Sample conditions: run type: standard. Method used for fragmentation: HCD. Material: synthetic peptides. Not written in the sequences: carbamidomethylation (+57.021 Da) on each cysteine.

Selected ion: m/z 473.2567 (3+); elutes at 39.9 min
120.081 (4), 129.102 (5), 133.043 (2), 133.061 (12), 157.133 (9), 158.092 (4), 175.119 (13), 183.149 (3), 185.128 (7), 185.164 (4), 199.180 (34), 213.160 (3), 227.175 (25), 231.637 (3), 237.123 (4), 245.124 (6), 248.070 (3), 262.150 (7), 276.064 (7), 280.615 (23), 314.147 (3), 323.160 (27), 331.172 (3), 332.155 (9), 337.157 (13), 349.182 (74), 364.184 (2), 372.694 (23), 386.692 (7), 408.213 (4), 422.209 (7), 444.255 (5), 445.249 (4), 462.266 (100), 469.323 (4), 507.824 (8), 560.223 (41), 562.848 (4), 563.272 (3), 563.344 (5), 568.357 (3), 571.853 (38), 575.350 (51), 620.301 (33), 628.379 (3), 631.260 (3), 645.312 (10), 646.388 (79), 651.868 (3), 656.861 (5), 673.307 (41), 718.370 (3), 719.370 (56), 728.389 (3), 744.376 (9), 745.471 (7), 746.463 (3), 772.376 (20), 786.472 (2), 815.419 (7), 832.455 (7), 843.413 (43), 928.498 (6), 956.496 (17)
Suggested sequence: DCQRLVALLSSR
Conf.: almost certain, 99%
Modified residues: only the fixed ones
Chemical formula: C58H104N20O19S
Theoretical neutral mass: 1416.7507 Da
Error: -1.7 ppm
Intensity explained: 77%
Cleavages seen: 11 of 11
Precursor neutral mass: 1416.748 Da
Ions assigned: 462.27 [y4], 646.39 [y6], 349.18 [y3], 575.35 [y5], 843.41 [b7], 560.22 [b4], 673.31 [b5], 571.85 [y10++], 199.18 [int. LL-CO], 227.18 [int. LL], 280.62 [b4++], 772.38 [b6], 956.50 [b8], 337.16 [b5++], 175.12 [y1], 645.31 [a5], 157.13 [int. AL-CO], 744.38 [a6], 332.16 [y3-NH3], 507.82 [y9++], 815.42 [a7], 185.13 [int. AL], 262.15 [y2], 422.21 [b7++], 276.06 [b2], 386.69 [b6++], 245.12 [y2-NH3], 928.50 [a8], 444.26 [y4-H2O], 563.34 [y10-NH3++], 158.09 [y1-NH3], 185.16 [int. LV-CO], 562.85 [y10-H2O++], 248.07 [a2], 231.64 [y4++], 651.87 [y11++], 213.16 [int. LV], 331.17 [y3-H2O], 628.38 [y6-H2O], 133.04 [imm(C(cam))]